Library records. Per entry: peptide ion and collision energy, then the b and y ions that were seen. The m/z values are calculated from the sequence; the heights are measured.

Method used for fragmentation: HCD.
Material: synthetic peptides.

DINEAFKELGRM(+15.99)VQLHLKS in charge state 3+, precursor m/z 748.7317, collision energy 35
106.050[13] <y1+>;
229.118[90] <b2+>;
234.145[100] <y2+>;
343.161[48] <b3+>;
347.229[34] <y3+>;
472.204[26] <b4+>;
484.288[23] <y4+>;
543.241[14] <b5+>;
592.832[6] <y10++>;
597.372[8] <y5+>;
649.374[17] <y11++>;
713.895[25] <y12++>;
725.430[11] <y6+>;
760.382[8] <b13++>;
777.943[17] <y13++>;
824.412[18] <b14++>;
851.477[35] <y14++>;
880.954[21] <b15++>;
886.996[24] <y15++>;
949.483[26] <b16++>;
951.517[15] <y16++>;
1006.025[19] <b17++>;
1008.538[40] <y17++>

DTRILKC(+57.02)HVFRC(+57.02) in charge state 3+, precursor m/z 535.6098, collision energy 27
179.048[31] <y1+>;
217.082[6] <b2+>;
335.150[10] <y2+>;
359.676[60] <y5++>;
373.183[7] <b3+>;
439.692[72] <y6++>;
444.242[39] <b7++>;
486.267[5] <b4+>;
503.739[12] <y7++>;
512.771[98] <b8++>;
560.281[9] <y8++>;
562.306[65] <b9++>;
581.286[100] <y4+>;
599.351[26] <b5+>;
616.823[13] <y9++>;
635.840[7] <b10++>;
718.345[56] <y5+>;
727.446[43] <b6+>;
878.376[17] <y6+>;
887.477[11] <b7+>

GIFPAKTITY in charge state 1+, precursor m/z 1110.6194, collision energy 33
171.113[7] <b2+>;
283.129[6] <y2+>;
318.181[27] <b3+>;
415.234[25] <b4+>;
486.271[18] <b5+>;
614.366[14] <b6+>;
625.356[37] <y5+>;
696.393[5] <y6+>;
715.414[100] <b7+>;
793.445[75] <y7+>;
828.498[46] <b8+>;
929.545[16] <b9+>;
940.514[21] <y8+>

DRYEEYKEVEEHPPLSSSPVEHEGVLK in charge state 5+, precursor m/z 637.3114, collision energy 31
147.113[25] <y1+>;
228.134[2] <y6+++>;
260.197[9] <y2+>;
272.135[2] <b2+>;
341.698[17] <y6++>;
406.219[3] <y7++>;
416.287[10] <y4+>;
493.600[10] <y14+++>;
504.280[17] <y9++>;
525.951[100] <y15+++>;
536.571[13] <b12+++>;
545.329[15] <y5+>;
547.796[4] <y10++>;
557.246[9] <b8++>;
564.241[8] <b4+>;
568.922[4] <b13+++>;
571.637[3] <y16+++>;
591.312[2] <y11++>;
601.272[4] <b14+++>;
606.780[6] <b9++>;
634.828[9] <y12++>;
638.967[11] <b15+++>;
657.665[3] <y18+++>;
667.978[6] <b16+++>;
671.302[6] <b10++>;
682.388[24] <y6+>;
690.688[7] <y19+++>;
693.284[35] <b5+>;
696.988[4] <b17+++>;
725.999[10] <b18+++>;
733.702[9] <y20+++>;
735.823[7] <b11++>;
739.896[22] <y14++>;
776.401[3] <y21+++>;
788.422[21] <y15++>;
791.373[13] <b20+++>;
804.352[83] <b12++>;
811.431[24] <y7+>;
856.347[27] <b6+>;
910.499[6] <y8+>;
942.095[4] <b24+++>;
975.118[4] <b25+++>;
984.442[4] <b7+>;
1007.552[9] <y9+>;
1088.495[3] <b18++>;
1268.648[2] <y12+>;
1470.638[2] <b11+>

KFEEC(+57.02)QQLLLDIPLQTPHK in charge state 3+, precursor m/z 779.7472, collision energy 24
147.113[2] <y1+>;
276.171[1] <b2+>;
284.172[1] <y2+>;
381.224[8] <y3+>;
405.213[2] <b3+>;
410.737[31] <y7++>;
411.676[1] <b6++>;
467.279[6] <y8++>;
475.705[11] <b7++>;
482.272[4] <y4+>;
524.793[1] <y9++>;
532.247[18] <b8++>;
534.256[3] <b4+>;
581.335[3] <y10++>;
588.790[19] <b9++>;
610.331[4] <y5+>;
637.877[1] <y11++>;
645.332[8] <b10++>;
702.845[22] <b11++>;
723.415[4] <y6+>;
759.387[4] <b12++>;
820.468[100] <y7+>;
822.345[2] <b6+>;
822.478[6] <y14++>;
933.552[7] <y8+>;
950.404[11] <b7+>;
1048.579[18] <y9+>;
1063.488[19] <b8+>;
1161.663[10] <y10+>;
1176.572[11] <b9+>;
1274.747[3] <y11+>;
1289.656[3] <b10+>;
1404.683[12] <b11+>;
1517.767[5] <b12+>

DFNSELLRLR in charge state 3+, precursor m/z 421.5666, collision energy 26
175.119[2] <y1+>;
222.656[1] <y3++>;
263.103[5] <b2+>;
279.198[1] <y4++>;
288.203[1] <y2+>;
335.740[4] <y5++>;
377.146[1] <b3+>;
400.261[3] <y6++>;
443.777[23] <y7++>;
500.799[100] <y8++>;
557.388[1] <y4+>;
574.333[3] <y9++>;
670.472[1] <y5+>

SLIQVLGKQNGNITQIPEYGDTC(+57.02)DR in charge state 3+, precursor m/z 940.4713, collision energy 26
175.119[4] <y1+>;
201.123[5] <b2+>;
314.207[5] <b3+>;
442.266[6] <b4+>;
450.177[1] <y3+>;
541.334[11] <b5+>;
551.224[6] <y4+>;
556.719[21] <y9++>;
569.833[1] <b11++>;
613.261[4] <y10++>;
626.854[7] <b12++>;
654.419[5] <b6+>;
666.251[1] <y5+>;
683.396[9] <b13++>;
711.440[2] <b7+>;
723.273[6] <y6+>;
733.920[4] <b14++>;
797.949[4] <b15++>;
839.535[1] <b8+>;
854.491[7] <b16++>;
886.336[9] <y7+>;
967.594[2] <b9+>;
1015.379[4] <y8+>;
1054.987[1] <y18++>;
1081.636[2] <b10+>;
1083.498[2] <y19++>;
1112.431[100] <y9+>;
1138.658[1] <b11+>;
1140.040[2] <y20++>;
1189.574[1] <y21++>;
1225.515[9] <y10+>;
1252.701[4] <b12+>;
1353.574[4] <y11+>;
1365.785[4] <b13+>;
1454.622[5] <y12+>;
1466.833[2] <b14+>;
1594.891[2] <b15+>;
1707.975[3] <b16+>

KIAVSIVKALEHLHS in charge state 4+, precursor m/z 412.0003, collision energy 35
106.050[84] <y1+>;
242.186[30] <b2+>;
243.109[100] <y2+>;
247.130[8] <y4++>;
311.651[3] <y5++>;
312.175[4] <y8+++>;
313.223[22] <b3+>;
345.198[10] <y9+++>;
356.193[25] <y3+>;
368.193[5] <y6++>;
382.893[3] <y10+++>;
403.711[19] <y7++>;
411.903[13] <y11+++>;
412.292[78] <b4+>;
444.926[3] <y12+++>;
467.759[61] <y8++>;
493.252[27] <y4+>;
499.324[27] <b5+>;
517.293[40] <y9++>;
573.835[11] <y10++>;
612.408[15] <b6+>;
617.351[56] <y11++>;
622.294[18] <y5+>;
666.885[15] <y12++>;
702.404[18] <y13++>;
735.378[17] <y6+>;
806.416[46] <y7+>;
934.510[13] <y8+>;
1033.579[7] <y9+>

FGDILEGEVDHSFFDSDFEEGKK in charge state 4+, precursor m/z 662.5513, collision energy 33
147.113[24] <y1+>;
205.097[32] <b2+>;
320.124[100] <b3+>;
332.229[16] <y3+>;
369.195[9] <y6++>;
433.208[18] <b4+>;
461.272[18] <y4+>;
470.225[6] <y8++>;
527.738[5] <y9++>;
546.292[6] <b5+>;
590.314[26] <y5+>;
658.290[9] <y17+++>;
737.383[31] <y6+>;
786.852[19] <y13++>;
844.365[10] <y14++>;
852.410[12] <y7+>;
939.442[25] <y8+>;
986.932[57] <y17++>;
1051.453[32] <y18++>;
1107.995[17] <y19++>;
1201.537[12] <y10+>;
1435.638[10] <y12+>